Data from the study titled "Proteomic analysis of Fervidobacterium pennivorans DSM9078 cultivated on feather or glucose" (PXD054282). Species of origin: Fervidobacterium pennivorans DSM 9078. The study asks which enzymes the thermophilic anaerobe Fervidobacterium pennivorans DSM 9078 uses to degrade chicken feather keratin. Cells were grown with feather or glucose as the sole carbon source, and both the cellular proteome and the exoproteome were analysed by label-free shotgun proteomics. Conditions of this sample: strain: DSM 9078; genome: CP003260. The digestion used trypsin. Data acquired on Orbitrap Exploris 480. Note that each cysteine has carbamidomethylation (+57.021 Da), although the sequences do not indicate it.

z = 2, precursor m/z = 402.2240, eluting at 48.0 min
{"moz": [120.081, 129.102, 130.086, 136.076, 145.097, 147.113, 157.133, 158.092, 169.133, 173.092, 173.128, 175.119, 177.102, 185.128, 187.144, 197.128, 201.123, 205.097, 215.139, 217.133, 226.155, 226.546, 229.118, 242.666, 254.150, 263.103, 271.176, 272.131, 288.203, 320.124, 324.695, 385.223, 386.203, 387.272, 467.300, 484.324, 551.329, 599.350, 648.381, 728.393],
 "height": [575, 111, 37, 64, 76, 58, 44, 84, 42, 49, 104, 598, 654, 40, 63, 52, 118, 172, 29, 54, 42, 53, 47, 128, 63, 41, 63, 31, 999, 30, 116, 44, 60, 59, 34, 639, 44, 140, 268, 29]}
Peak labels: y1 +R 175.12; y2 +L 288.20; y3 +V 387.27; y4 +P 484.32; y4++ 242.67; y5 +D 599.35; b2 +GF 205.10; b3 +D 320.12; y1-NH3 158.09; y2-NH3 271.18; y4-NH3 467.30; a2 177.10; int. PV-CO 169.13; int. PV 197.13; int. FD 263.10; immonium F 120.08
Peptide call: GFDPVLR
Estimated confidence: very strong, 98%
Modifications: none
Precursor error: -0.4 ppm
Intensity explained: 72%
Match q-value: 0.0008
Protein: Outer membrane protein/protective antigen OMA87 (Ferpe_0256, H9UA59)
Observed mass: 802.433 Da
Stretches of unproven order: G1-F2